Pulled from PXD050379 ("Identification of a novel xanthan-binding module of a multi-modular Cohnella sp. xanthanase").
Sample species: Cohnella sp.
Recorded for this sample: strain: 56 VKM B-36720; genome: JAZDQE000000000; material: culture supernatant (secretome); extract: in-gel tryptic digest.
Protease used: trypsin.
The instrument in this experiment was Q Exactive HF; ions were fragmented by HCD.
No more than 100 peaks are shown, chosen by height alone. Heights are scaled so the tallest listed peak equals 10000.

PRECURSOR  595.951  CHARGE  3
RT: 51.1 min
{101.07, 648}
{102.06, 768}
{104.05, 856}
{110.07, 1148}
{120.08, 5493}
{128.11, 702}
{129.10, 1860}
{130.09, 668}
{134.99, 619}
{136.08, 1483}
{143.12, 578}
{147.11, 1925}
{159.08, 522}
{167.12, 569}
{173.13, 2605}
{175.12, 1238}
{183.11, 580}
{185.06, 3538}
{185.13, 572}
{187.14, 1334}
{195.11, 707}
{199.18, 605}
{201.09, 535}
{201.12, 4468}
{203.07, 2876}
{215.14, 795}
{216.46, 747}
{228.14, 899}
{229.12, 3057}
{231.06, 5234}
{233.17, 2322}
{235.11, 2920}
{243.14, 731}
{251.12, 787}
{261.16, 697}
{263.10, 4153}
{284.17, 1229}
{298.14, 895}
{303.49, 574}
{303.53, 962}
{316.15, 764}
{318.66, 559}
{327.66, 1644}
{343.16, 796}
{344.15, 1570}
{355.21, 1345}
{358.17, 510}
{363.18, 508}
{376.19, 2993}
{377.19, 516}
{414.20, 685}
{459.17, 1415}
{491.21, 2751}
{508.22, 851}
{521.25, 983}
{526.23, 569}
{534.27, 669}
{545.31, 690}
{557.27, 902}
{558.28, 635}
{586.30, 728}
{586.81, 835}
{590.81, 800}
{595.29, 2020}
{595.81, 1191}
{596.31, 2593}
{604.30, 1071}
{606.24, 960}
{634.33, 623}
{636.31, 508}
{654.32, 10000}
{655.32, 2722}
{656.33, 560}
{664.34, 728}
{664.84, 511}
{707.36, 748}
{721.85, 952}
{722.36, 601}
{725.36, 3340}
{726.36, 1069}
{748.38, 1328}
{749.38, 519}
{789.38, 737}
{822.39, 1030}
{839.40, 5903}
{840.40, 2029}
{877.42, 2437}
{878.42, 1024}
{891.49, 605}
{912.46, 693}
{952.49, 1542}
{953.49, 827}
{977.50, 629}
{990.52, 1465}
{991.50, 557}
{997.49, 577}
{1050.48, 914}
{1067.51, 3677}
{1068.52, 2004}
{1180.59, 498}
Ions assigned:
| m/z | ion |
|---|---|
| 147.11 | y1 +K |
| 284.17 | y2 +H |
| 355.21 | y3 +A |
| 557.27 | y5 +SD |
| 654.32 | y6 +P |
| 327.66 | y6(2+) |
| 725.36 | y7 +A |
| 363.18 | y7(2+) |
| 839.40 | y8 +N |
| 952.49 | y9 +I |
| 1067.51 | y10 +D |
| 534.27 | y10(2+) |
| 1180.59 | y11 +I |
| 590.81 | y11(2+) |
| 664.34 | y12(2+) +F |
| 721.85 | y13(2+) +D |
| 231.06 | b2 +DD |
| 344.15 | b3 +I |
| 459.17 | b4 +D |
| 606.24 | b5 +F |
| 129.10 | y1-H2O |
| 130.09 | y1-NH3 |
| 636.31 | y6-H2O |
| 318.66 | y6-H2O(2+) |
| 707.36 | y7-H2O |
| 822.39 | y8-NH3 |
| 1050.48 | y10-NH3 |
| 203.07 | a2 |
| 316.15 | a3 |
| 201.12 | internal DI-CO |
| 228.14 | internal IN |
| 229.12 | internal DI |
| 233.17 | internal FI-CO |
| 235.11 | internal DF-CO |
| 261.16 | internal FI |
| 263.10 | internal DF |
| 343.16 | internal DIN |
| 376.19 | internal IDF |
| 414.20 | internal DINA |
| 491.21 | internal DIDF |
| 508.22 | internal PSDAH |
| 110.07 | immonium H |
| 120.08 | immonium F |
| 377.19 | internal IDF+i |
| 558.28 | y5+i |
| 655.32 | y6+i |
| 656.33 | y6+2i |
| 664.84 | y12(2+)+i |
| 722.36 | y13(2+)+i |
| 726.36 | y7+i |
| 840.40 | y8+i |
| 953.49 | y9+i |
| 1068.52 | y10+i |
Ranking:
1. DDIDFIDINAPSDAHK - 0.99
Theoretical neutral mass: 1784.8217 Da
Bonds covered: 13 of 15
Protein: Gfo/Idh/MocA family oxidoreductase (KB449_19400, A0ABT6TK90)
Protein positions: 64-79
Observed mass: 1784.831 Da
Order not fixed by the main ion series: S12-D13